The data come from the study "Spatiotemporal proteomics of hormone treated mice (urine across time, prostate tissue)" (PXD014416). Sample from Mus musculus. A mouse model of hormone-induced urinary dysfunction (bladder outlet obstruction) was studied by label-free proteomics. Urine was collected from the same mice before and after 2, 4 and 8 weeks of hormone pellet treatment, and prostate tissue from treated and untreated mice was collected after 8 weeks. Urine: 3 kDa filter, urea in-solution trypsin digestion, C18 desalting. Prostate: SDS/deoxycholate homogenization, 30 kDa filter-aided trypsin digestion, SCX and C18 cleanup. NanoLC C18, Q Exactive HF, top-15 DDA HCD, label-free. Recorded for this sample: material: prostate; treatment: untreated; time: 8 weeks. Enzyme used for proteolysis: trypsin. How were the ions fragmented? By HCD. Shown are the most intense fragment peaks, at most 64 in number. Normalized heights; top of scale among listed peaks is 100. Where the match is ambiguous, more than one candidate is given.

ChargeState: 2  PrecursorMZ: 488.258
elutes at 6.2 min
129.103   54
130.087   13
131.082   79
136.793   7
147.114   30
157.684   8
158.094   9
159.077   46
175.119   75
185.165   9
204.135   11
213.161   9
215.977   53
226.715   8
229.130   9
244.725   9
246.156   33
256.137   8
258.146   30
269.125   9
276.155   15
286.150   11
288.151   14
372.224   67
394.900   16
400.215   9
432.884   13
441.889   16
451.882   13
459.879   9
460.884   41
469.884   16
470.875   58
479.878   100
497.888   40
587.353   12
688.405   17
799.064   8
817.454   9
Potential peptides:
  SAETSKPAGK | very high
Chemical formula: C40H70N12O16
Share of listed intensity explained: 38%
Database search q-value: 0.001
Protein: Myosin light chain kinase, smooth muscle (Mylk, Q6PDN3)
Taxon: Mus musculus
Stretches of unproven order: S1-A2, S5-K6, P7-A8
Peak identities: y(1) at 147.114; y(2) at 204.135; y(4) at 372.224; y(6) at 587.353; y(7) at 688.405; y(8) at 817.454; b(2) at 159.077; y(1)-H2O at 129.103; y(1)-NH3 at 130.087; y(3)-NH3 at 258.146; y(8)-H2O^2 at 400.215; a(2) at 131.082